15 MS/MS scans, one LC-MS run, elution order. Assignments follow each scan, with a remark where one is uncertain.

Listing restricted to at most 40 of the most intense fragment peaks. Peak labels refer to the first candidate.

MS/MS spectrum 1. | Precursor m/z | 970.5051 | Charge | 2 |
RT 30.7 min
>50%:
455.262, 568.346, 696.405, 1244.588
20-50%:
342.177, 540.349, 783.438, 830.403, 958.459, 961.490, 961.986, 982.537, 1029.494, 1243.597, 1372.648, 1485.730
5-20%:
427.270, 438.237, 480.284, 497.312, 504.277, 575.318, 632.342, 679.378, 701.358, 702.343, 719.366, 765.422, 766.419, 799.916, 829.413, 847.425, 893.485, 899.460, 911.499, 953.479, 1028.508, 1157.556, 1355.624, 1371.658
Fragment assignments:
| m/z | ion |
|---|---|
| 342.177 | b4 |
| 427.270 | a5 |
| 438.237 | b5-NH3 |
| 455.262 | b5 |
| 504.277 | y4 |
| 540.349 | a6 |
| 568.346 | b6 |
| 575.318 | y5 |
| 632.342 | y6 |
| 679.378 | b7-NH3 |
| 696.405 | b7 |
| 701.358 | y7-H2O |
| 702.343 | y7-NH3 |
| 719.366 | y7 |
| 765.422 | b8-H2O |
| 783.438 | b8 |
| 799.916 | y15++ |
| 829.413 | y8-H2O |
| 830.403 | y8-NH3 |
| 847.425 | y8 |
| 893.485 | b9-H2O |
| 899.460 | y17++ |
| 911.499 | b9 |
| 958.459 | y9 |
| 961.490 | precursor-H2O++ |
| 961.986 | precursor-NH3++ |
| 982.537 | b10 |
| 1029.494 | y10 |
| 1157.556 | y11 |
| 1244.588 | y12 |
| 1355.624 | y13-NH3 |
| 1372.648 | y13 |
| 1485.730 | y14 |
Potential peptides:
* AAAQLLQSQAQ[Ammonia-loss]QSGAQQTK (leaning)

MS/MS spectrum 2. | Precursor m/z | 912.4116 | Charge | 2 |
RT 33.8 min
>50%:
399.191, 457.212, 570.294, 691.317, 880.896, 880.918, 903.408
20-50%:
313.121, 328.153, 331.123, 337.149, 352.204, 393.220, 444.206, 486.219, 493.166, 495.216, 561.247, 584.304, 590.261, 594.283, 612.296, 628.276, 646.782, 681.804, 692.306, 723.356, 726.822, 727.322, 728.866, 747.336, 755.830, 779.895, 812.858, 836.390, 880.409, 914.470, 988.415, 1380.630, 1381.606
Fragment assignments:
| m/z | ion |
|---|---|
| 331.123 | int DGAS |
| 444.206 | b5 |
| 457.212 | y3 |
| 495.216 | int N[Deamidated]HEI |
| 570.294 | y4 |
| 612.296 | b7-H2O |
| 681.804 | y11-H2O++ |
| 727.322 | b8-NH3 |
| 836.390 | y6 |
| 880.409 | precursor-CH4SO++ |
| 880.918 | precursor-CH4SO++ M+1 |
| 903.408 | precursor-H2O++ |
| 988.415 | b10 |
| 1380.630 | y11 |
Potential peptides:
* SLDGASVNEN[Deamidated]HEIYM[Oxidation]K (doubtful)
* SLDGASVN[Deamidated]ENHEIYM[Oxidation]K (doubtful)
Too few site-determining ions to place the modification firmly.

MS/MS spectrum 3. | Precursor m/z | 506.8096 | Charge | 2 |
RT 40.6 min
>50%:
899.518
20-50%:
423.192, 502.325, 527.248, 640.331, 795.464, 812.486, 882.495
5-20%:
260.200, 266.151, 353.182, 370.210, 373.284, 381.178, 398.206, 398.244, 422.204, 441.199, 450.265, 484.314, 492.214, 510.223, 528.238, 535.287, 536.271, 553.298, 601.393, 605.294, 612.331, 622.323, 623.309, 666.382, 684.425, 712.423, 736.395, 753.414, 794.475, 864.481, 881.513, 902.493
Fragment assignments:
| m/z | ion |
|---|---|
| 260.200 | y2 |
| 373.284 | y3 |
| 398.206 | int SQT[Dehydrated]V |
| 450.265 | y8++ |
| 484.314 | y4-H2O |
| 502.325 | y4 |
| 601.393 | y5 |
| 622.323 | b6-H2O |
| 623.309 | b6-NH3 |
| 640.331 | b6 |
| 684.425 | y6 |
| 736.395 | b7-NH3 |
| 753.414 | b7 |
| 794.475 | y7-H2O |
| 795.464 | y7-NH3 |
| 812.486 | y7 |
| 881.513 | y8-H2O |
| 882.495 | y8-NH3 |
| 899.518 | y8 |
Potential peptides:
* ISQT[Dehydrated]VEILK (fairly confident)

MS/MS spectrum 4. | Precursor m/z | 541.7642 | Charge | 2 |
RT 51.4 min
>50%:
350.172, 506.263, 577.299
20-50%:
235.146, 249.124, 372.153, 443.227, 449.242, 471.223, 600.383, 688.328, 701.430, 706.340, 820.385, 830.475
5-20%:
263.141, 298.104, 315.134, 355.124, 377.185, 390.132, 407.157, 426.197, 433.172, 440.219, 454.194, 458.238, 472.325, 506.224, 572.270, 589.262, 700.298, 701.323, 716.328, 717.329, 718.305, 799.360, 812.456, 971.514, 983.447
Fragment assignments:
| m/z | ion |
|---|---|
| 235.146 | a2 |
| 249.124 | y2-H2O |
| 263.141 | b2 |
| 350.172 | y3 |
| 372.153 | int NEAG |
| 377.185 | b3 |
| 407.157 | int YNE |
| 449.242 | y4 |
| 506.224 | b4 |
| 506.263 | y5 |
| 577.299 | y6 |
| 688.328 | y7-H2O |
| 706.340 | y7 |
| 716.328 | b7-NH3 |
| 799.360 | b8-NH3 |
| 820.385 | y8 |
| 983.447 | y9 |
Potential peptides:
* VYNEAGVT[Dehydrated]FT (tentative)
* VYNEAGVTFT[Dehydrated] (tentative)
Too few site-determining ions to place the modification firmly.

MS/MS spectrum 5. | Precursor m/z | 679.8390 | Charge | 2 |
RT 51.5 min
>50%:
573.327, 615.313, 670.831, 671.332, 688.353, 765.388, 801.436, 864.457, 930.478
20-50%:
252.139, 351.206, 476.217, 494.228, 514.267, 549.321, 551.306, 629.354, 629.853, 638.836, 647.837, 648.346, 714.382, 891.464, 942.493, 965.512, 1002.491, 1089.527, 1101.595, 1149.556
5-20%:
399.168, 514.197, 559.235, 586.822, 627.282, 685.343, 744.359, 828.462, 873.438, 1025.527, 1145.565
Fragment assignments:
| m/z | ion |
|---|---|
| 351.206 | y3 |
| 399.168 | b3-H2O |
| 514.197 | b4-H2O |
| 514.267 | y4 |
| 615.313 | y5 |
| 627.282 | b5-H2O |
| 670.831 | precursor-H2O++ |
| 671.332 | precursor-H2O++ M+1 |
| 714.382 | y6 |
| 744.359 | b6 |
| 942.493 | y8 |
Potential peptides:
* EK[Formyl]MDLVTYFGK (tentative)
* [Formyl]-EKMDLVTYFGK (doubtful)
Too few site-determining ions to place the modification firmly.

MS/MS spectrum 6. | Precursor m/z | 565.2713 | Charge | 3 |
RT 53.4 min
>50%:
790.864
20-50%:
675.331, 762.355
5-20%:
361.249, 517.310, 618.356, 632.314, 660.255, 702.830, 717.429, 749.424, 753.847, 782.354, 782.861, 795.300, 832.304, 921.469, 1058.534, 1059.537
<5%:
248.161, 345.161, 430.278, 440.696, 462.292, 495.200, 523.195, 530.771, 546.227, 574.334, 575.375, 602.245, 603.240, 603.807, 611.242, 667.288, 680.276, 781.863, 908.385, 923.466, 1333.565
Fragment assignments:
| m/z | ion |
|---|---|
| 248.161 | y2 |
| 345.161 | b3 |
| 361.249 | y3 |
| 462.292 | y4 |
| 575.375 | y5 |
| 667.288 | b12++ |
| 675.331 | y12++ |
| 749.424 | y6 |
| 753.847 | y13-NH3++ |
| 762.355 | y13++ |
| 781.863 | y14-H2O++ |
| 782.354 | y14-NH3++ |
| 782.861 | y14-NH3++ M+1 |
| 790.864 | y14++ |
| 921.469 | y8 |
| 1058.534 | y9 |
| 1059.537 | y9 M+1 |
| 1333.565 | b12 |
Potential peptides:
* IGC[Propionamide]SGFHGDC[Propionamide]LTLTK (confident)

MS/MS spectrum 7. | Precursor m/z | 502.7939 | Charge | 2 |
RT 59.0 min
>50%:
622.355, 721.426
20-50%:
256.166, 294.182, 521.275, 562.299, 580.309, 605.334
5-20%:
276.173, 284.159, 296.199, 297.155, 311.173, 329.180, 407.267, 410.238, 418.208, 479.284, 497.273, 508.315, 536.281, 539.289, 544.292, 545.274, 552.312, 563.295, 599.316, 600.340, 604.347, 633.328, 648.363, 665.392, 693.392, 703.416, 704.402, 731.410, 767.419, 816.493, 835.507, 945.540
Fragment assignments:
| m/z | ion |
|---|---|
| 256.166 | a3 |
| 276.173 | y2-H2O |
| 284.159 | b3 |
| 294.182 | y2 |
| 296.199 | int T[Dehydrated]LV |
| 311.173 | int NTL-H2O |
| 329.180 | int NTL |
| 407.267 | y3 |
| 410.238 | int T[Dehydrated]LVN |
| 497.273 | b5 |
| 508.315 | y4 |
| 580.309 | b6-H2O |
| 604.347 | y5-H2O |
| 605.334 | y5-NH3 |
| 622.355 | y5 |
| 693.392 | b7-H2O |
| 703.416 | y6-H2O |
| 704.402 | y6-NH3 |
| 721.426 | y6 |
| 816.493 | y7-H2O |
Potential peptides:
* ST[Dehydrated]LVNTLFK (tentative)
* S[Dehydrated]TLVNTLFK (doubtful)
Too few site-determining ions to place the modification firmly.

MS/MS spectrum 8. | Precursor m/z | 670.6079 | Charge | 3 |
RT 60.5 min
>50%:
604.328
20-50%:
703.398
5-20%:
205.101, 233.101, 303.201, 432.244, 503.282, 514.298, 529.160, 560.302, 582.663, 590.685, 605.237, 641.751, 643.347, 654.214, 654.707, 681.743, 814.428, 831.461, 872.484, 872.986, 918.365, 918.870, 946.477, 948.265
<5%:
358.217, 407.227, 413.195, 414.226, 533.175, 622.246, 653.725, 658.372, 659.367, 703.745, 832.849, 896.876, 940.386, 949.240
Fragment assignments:
| m/z | ion |
|---|---|
| 205.101 | a2 |
| 303.201 | y3 |
| 407.227 | y8-H2O++ |
| 432.244 | y4 |
| 503.282 | y5 |
| 604.328 | y6 |
| 703.398 | y7 |
| 814.428 | y8-NH3 |
| 831.461 | y8 |
| 946.477 | y9 |
Potential peptides:
* MTDSFTEQADQVTAEVGK and an iron(III) ion in place of three protons (+52.911 Da), position not fixed by the fragments (tentative)

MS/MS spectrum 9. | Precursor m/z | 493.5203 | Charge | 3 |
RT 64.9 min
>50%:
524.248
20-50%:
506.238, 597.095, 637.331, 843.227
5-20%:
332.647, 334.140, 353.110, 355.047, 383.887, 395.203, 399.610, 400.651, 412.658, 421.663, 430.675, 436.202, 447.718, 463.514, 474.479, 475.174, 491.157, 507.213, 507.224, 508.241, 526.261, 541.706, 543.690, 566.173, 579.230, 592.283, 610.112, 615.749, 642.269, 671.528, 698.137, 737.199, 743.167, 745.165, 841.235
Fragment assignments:
| m/z | ion |
|---|---|
| 395.203 | y3 |
| 506.238 | y4-H2O |
| 507.224 | y4-NH3 |
| 524.248 | y4 |
| 526.261 | y8++ |
| 637.331 | y5 |
Potential peptides:
* DDGSWEVIEGYR + an iron(III) ion in place of three protons (+52.911 Da) (site open) (tentative)

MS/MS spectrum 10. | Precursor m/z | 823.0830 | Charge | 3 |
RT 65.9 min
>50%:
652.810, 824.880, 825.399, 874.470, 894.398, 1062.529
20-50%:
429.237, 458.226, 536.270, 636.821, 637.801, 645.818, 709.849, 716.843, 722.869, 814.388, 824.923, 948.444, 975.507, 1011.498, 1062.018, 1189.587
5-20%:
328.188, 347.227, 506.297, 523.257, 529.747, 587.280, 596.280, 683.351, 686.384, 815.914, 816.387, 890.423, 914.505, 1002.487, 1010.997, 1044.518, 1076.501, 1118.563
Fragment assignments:
| m/z | ion |
|---|---|
| 328.188 | b3 |
| 347.227 | y3 |
| 429.237 | b4 |
| 523.257 | y10-NH3++ |
| 686.384 | y6 |
| 815.914 | y16-H2O++ |
| 824.923 | y16++ |
| 874.470 | y8 |
| 890.423 | b9 |
| 975.507 | y9 |
| 1010.997 | y20-H2O++ |
| 1011.498 | y20-NH3++ |
| 1044.518 | b11-H2O |
| 1062.018 | y21-NH3++ |
| 1062.529 | b11 |
| 1118.563 | y22-NH3++ |
Potential peptides:
* DVLTST[Dehydrated]YGATAETLSTSTTTHVTK (doubtful)
* DVLTS[Dehydrated]TYGATAETLSTSTTTHVTK (doubtful)
* DVLTSTYGAT[Dehydrated]AETLSTSTTTHVTK (doubtful)
Too few site-determining ions to place the modification firmly.

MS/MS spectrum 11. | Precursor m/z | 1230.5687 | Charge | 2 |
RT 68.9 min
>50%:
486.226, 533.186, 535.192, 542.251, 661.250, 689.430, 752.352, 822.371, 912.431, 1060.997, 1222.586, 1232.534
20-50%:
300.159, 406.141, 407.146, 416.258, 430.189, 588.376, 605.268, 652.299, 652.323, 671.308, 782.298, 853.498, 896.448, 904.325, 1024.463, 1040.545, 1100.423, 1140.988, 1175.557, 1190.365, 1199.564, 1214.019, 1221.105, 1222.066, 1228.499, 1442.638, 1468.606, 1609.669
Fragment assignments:
| m/z | ion |
|---|---|
| 542.251 | b5 |
| 588.376 | y5 |
| 652.299 | b6-H2O |
| 689.430 | y6 |
| 1222.066 | precursor-NH3++ |
Potential peptides:
* DNLAQQSFN[Deamidated]M[Oxidation]EQANYTIQSLK (doubtful)
* DNLAQQ[Deamidated]SFNM[Oxidation]EQANYTIQSLK (doubtful)
* DN[Deamidated]LAQQSFNM[Oxidation]EQANYTIQSLK (doubtful)
* DNLAQQSFNM[Oxidation]EQAN[Deamidated]YTIQSLK (doubtful)
Too few site-determining ions to place the modification firmly.

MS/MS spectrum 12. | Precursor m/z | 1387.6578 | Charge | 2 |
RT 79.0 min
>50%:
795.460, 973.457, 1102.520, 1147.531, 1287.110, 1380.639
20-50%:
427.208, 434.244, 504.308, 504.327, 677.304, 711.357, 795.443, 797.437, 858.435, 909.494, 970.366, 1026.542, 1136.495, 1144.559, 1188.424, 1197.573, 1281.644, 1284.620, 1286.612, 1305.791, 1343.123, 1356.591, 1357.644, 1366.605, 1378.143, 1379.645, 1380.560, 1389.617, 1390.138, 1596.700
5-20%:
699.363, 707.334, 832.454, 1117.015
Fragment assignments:
| m/z | ion |
|---|---|
| 504.327 | y4 |
| 795.443 | y7 |
| 858.435 | b8 |
| 909.494 | y8 |
| 973.457 | b9 |
| 1281.644 | y12 |
| 1286.612 | y23++ |
| 1287.110 | y23++ M+1 |
Potential peptides:
* TTPTGWTLDQC[Trioxidation]IQTGVDNPGHPFIK (doubtful)

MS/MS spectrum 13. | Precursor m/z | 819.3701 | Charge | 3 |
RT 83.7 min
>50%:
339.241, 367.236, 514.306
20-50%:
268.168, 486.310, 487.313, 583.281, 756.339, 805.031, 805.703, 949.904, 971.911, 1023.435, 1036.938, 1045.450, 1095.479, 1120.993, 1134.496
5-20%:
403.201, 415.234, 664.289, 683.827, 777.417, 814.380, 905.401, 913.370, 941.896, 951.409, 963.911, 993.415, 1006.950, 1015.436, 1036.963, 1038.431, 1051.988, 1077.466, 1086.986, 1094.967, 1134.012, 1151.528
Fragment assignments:
| m/z | ion |
|---|---|
| 268.168 | b3 |
| 339.241 | a4 |
| 367.236 | b4 |
| 403.201 | y3-NH3 |
| 486.310 | a5 |
| 514.306 | b5 |
| 583.281 | y4 |
| 971.911 | y18++ |
| 1036.938 | y19-NH3++ |
| 1045.450 | y19++ |
| 1077.466 | y9-NH3 |
| 1094.967 | y20++ |
| 1134.496 | y10-NH3 |
| 1151.528 | y10 |
Potential peptides:
* GPLVFGEPIAASLGTDGTHYWSK with an iron(III) ion in place of three protons (+52.911 Da); the site is not settled (tentative)

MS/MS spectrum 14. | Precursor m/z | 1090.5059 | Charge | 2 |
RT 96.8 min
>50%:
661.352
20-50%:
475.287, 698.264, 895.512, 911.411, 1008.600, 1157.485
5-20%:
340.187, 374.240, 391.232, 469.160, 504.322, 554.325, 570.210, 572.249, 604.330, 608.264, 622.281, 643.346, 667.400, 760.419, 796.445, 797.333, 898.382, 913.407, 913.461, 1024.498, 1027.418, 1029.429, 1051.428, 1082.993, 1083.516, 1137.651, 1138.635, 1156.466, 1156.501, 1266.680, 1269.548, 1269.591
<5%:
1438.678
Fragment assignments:
| m/z | ion |
|---|---|
| 374.240 | y4 |
| 475.287 | y5 |
| 604.330 | y6 |
| 608.264 | b6 |
| 643.346 | y7-H2O |
| 661.352 | y7 |
| 760.419 | y8 |
| 911.411 | y9 |
| 1024.498 | y10 |
| 1156.501 | b10 |
| 1269.591 | b11 |
Potential peptides:
* STSQGFC[Propionamide]FNILC[Trioxidation]VGETGIGK (tentative)

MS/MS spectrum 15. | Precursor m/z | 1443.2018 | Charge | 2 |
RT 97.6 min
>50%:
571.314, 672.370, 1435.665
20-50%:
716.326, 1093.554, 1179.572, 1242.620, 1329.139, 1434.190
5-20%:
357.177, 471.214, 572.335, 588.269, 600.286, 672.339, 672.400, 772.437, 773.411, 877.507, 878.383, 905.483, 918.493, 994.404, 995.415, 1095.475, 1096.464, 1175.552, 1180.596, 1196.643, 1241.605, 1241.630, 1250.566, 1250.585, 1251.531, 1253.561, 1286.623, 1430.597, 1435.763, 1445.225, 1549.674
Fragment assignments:
| m/z | ion |
|---|---|
| 571.314 | y5 |
| 672.370 | y6 |
| 773.411 | y14-H2O++ |
| 878.383 | b8 |
| 918.493 | y8 |
| 1179.572 | y10 |
| 1241.630 | y23++ |
| 1250.566 | b12 |
| 1434.190 | precursor-NH3++ |
Potential peptides:
* DLSSPSQYDTGVALTGLSC[Propionamide]FVTPDLAR at M+1 (tentative)
* DLSSPSQ[Deamidated]YDTGVALTGLSC[Propionamide]FVTPDLAR (doubtful)
Either deamidation, or the instrument picked a heavier isotope.

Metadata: The sample material stems from Homo sapiens. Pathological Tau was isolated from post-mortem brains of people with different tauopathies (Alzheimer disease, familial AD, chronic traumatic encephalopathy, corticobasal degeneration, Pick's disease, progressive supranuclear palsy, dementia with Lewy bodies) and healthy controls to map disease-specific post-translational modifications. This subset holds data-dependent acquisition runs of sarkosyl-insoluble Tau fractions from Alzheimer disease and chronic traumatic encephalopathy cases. Sample details: material: cerebral cortex; clinical group: chronic traumatic encephalopathy; extract: sarkosyl-insoluble fraction. Digested with trypsin. The mass spectrometer was timsTOF Pro.